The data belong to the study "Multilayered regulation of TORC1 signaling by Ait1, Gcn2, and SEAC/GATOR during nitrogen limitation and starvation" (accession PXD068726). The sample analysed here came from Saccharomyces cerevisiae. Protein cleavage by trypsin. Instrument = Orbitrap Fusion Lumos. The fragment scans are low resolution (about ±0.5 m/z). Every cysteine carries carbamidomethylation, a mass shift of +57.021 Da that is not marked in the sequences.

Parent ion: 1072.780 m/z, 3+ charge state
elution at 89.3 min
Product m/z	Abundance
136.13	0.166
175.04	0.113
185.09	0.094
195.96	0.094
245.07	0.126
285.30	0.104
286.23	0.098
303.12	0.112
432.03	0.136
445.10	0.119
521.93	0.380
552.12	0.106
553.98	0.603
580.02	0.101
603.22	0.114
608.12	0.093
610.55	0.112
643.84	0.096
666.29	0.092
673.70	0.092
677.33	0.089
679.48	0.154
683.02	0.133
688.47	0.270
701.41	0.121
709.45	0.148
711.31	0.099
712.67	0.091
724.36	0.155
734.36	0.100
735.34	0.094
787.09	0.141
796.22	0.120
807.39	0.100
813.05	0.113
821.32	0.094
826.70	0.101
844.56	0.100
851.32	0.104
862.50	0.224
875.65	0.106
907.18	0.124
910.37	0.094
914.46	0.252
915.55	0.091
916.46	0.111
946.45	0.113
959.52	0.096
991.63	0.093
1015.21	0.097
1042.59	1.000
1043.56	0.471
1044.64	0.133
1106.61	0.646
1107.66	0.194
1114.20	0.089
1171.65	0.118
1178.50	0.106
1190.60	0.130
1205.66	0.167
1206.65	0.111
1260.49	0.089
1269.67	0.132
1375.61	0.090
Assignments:
- y9, 1106.61
- y9++, 553.98
- b12-H3PO4++, 688.47
- y7, 862.50
- y9 iso1, 1107.66
- immonium Y, 136.13
- y7++, 432.03
- y10, 1269.67
- b4-H3PO4, 445.10
- y2, 303.12
- y2-H2O, 285.30
- y6, 734.36
- y7-H2O or b15++, 844.56
- b6-H3PO4, 711.31
- b8-H3PO4, 959.52
- b7, 910.37
- b12-H3PO4, 1375.61
- b11-H3PO4, 1260.49
Candidate: MS[+79.9663]DEEHTFETADAGSSATYPM[+15.9949]QCSALRK [uncertain] or MSDEEHT[+79.9663]FETADAGSSATYPM[+15.9949]QCSALRK [outside chance]
Observed mass: 3215.318 Da